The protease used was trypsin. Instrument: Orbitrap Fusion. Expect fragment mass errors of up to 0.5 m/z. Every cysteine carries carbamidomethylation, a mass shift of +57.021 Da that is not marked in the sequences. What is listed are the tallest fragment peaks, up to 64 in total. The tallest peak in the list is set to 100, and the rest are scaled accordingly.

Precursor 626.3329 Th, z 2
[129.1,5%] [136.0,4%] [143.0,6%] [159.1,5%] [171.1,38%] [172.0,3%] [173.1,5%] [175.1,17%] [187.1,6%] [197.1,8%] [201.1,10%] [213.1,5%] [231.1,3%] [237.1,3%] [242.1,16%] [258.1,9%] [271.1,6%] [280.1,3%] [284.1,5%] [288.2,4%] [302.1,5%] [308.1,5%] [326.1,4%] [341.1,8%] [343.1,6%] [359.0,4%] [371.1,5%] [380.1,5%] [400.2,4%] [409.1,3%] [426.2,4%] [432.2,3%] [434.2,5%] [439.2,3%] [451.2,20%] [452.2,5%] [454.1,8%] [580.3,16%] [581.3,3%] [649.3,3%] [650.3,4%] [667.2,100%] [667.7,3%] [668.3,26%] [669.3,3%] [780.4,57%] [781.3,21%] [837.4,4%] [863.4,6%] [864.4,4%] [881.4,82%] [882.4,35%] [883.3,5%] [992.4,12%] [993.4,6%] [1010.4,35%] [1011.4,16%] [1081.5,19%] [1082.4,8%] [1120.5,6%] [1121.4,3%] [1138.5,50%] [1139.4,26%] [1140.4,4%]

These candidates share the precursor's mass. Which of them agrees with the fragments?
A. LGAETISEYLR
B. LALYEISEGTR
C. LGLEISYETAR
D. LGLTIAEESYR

A, peptide LGAETISEYLR.

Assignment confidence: confident
Interpreted peaks:
136.0	imm(Y)
143.0	a2
171.1	b2
175.1	y1
242.1	b3
271.1	y2-NH3
288.2	y2
343.1	a4
371.1	b4
434.2	y3-NH3
451.2	y3
452.2	y3 13C
454.1	b5-H2O
580.3	y4
581.3	y4 13C
649.3	y5-H2O
650.3	y5-NH3
667.2	y5
780.4	y6
781.3	y6 13C
863.4	y7-H2O
881.4	y7
882.4	y7 13C
992.4	y8-H2O
1010.4	y8
1011.4	y8 13C
1081.5	y9
1082.4	y9 13C
1120.5	y10-H2O
1138.5	y10
1139.4	y10 13C